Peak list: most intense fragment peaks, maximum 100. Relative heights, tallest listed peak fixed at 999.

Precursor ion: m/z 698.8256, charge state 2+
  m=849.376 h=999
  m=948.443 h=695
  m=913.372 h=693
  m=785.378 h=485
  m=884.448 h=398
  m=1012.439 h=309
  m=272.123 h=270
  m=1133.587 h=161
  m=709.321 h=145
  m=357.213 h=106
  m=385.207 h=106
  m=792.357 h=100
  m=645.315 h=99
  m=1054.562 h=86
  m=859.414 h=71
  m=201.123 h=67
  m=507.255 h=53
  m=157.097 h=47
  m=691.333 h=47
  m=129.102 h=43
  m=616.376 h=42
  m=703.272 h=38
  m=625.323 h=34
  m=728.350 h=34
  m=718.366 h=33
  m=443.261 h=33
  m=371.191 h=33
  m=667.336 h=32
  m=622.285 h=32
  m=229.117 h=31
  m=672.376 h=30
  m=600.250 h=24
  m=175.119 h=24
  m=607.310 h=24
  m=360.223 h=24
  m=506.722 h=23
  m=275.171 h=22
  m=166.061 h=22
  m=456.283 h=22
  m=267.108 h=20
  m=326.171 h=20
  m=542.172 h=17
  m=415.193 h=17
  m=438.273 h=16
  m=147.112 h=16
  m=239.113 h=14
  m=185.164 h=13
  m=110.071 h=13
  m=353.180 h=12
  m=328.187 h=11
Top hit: GVDIVGM[+15.9949]SDM[+15.9949]GGVK
Confidence: high, 99%
Alternative assignments: nothing close
Molecular formula: C56H97N15O22S2 | Theoretical neutral mass: 1395.6374 Da | Explained intensity: 67% | Cleavages seen: 9 of 13 | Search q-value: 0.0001 | Residues the ladder does not order: G1-V2, G6-M7, G11-V13
Peak annotations: a2 129.10; y1 147.11; b2 157.10; b3 272.12; internal VDI 328.19; a4 357.21; y4 360.22; b4 385.21; y5-CH4SO 443.26; y10^2 506.72; y5 507.26; y6 622.29; y7-CH4SO 645.32; y7 709.32; y8-CH4SO 792.36; y9-CH4SO 849.38; y9 913.37; y10-CH4SO 948.44; y10 1012.44

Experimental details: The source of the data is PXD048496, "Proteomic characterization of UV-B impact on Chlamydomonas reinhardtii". The material is from Chlamydomonas reinhardtii. Conditions of this sample: material: cells, membrane-enriched pellet; treatment: control (UV-B blocked); time: 16 h; medium: High Salt Medium. The proteins were cleaved with trypsin. For these measurements the instrument was Q Exactive HF.